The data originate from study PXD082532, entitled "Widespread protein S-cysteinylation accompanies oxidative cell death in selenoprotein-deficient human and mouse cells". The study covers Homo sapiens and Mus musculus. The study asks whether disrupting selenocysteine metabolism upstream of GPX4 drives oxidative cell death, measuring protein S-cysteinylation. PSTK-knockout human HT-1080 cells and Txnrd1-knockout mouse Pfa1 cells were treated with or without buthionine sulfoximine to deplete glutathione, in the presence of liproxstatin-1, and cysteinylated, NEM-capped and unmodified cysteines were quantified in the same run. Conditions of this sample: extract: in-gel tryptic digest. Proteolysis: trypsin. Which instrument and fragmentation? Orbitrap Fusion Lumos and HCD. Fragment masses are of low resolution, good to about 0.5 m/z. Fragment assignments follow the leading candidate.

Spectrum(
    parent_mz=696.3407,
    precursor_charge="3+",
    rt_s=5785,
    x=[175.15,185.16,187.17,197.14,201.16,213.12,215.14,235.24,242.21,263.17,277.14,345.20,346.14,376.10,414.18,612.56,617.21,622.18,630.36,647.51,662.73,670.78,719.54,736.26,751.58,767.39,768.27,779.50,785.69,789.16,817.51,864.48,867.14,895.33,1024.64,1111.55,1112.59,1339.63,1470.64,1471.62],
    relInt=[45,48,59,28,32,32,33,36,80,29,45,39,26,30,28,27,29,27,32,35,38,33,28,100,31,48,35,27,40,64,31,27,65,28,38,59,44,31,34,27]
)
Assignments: 175.15 y1; 345.20 y3; 767.39 y6; 895.33 y7; 1024.64 y8; 1111.55 y9; 612.56 y10^2; 1339.63 y11; 670.78 y11^2; 1470.64 y12; 736.26 y12^2; 785.69 y13^2; 867.14 y14^2; 242.21 b3; 617.21 b6; 1112.59 y9 iso1; 1471.62 y12 iso1
Top hit: AAVLYVMDLSEQC[Nethylmaleimide]GHGLR (near certain)
Modified residues: N-ethylmaleimide on C13
Formula: C90H143N25O28S2
Precursor error: +1.3 ppm
Share of listed intensity explained: 49%
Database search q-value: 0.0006
Source protein: GTP-binding protein 4 (GTPBP4, Q9BZE4)
Residues whose order the peaks leave open: A1-V3, C13-H15, G16-L17